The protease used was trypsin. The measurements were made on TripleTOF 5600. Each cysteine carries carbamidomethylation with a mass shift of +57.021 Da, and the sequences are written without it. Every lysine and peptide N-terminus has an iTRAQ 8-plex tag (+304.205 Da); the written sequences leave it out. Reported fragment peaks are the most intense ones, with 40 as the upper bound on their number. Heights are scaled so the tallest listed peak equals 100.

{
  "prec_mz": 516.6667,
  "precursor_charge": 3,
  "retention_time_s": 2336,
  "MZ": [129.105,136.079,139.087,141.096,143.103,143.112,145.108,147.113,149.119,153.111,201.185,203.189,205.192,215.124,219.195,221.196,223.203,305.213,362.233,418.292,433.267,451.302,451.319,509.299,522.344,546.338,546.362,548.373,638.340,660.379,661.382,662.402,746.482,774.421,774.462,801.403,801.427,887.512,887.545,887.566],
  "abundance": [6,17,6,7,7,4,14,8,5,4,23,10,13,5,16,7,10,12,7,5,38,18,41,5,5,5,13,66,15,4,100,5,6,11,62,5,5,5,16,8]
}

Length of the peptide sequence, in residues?
8 residues.

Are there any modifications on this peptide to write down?
No, none to report.

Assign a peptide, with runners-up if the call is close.
QLDLLLPK
Chance of being right: 0.99
Other possibilities: nothing close

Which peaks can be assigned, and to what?
451.319 is y1, 548.373 is y2, 433.267 is b1, 546.362 is b2, 661.382 is b3, 774.462 is b4, 887.545 is b5, 305.213 is cleaved tag

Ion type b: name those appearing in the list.
b1, b2, b3, b4 and b5.

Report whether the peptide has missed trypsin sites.
No missed sites.